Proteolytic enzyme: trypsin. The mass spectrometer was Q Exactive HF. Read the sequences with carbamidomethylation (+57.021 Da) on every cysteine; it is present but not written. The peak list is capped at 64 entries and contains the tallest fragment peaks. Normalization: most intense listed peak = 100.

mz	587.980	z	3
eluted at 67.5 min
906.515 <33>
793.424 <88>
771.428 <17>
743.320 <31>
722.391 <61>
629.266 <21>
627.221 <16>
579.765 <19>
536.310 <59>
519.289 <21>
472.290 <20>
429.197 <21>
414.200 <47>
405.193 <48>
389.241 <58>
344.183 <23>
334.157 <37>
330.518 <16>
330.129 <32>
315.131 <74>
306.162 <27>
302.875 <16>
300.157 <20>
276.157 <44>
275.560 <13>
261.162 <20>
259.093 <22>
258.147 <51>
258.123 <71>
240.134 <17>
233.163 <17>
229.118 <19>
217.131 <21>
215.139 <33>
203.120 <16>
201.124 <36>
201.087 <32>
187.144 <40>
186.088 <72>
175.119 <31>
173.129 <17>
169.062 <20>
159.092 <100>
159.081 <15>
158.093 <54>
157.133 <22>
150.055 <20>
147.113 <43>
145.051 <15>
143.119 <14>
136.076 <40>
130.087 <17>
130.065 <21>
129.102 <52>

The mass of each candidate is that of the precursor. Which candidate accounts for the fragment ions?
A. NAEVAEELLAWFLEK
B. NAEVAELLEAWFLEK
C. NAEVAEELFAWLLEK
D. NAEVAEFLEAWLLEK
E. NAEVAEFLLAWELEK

A
Per candidate, the matched b and y ions number 11 for A, 9 for B, 8 for C, 6 for D and 6 for E.

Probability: 0.99
Fragment annotation:
129.10 y1-H2O
130.09 y1-NH3
147.11 y1
158.09 a2
159.09 imm(W)
169.06 b2-NH3
186.09 b2
201.09 internal AE
201.12 internal EV-CO
229.12 internal EV
258.12 internal AW
258.15 y2-H2O
259.09 internal EE
261.16 internal FL
276.16 y2
300.16 internal AEV
306.16 internal WF-CO
315.13 b3
330.13 internal AEE
334.16 internal WF
389.24 y3
405.19 internal AWF
414.20 b4
429.20 internal EVAE
519.29 y4-NH3
536.31 y4
722.39 y5
743.32 b7
793.42 y6
906.52 y7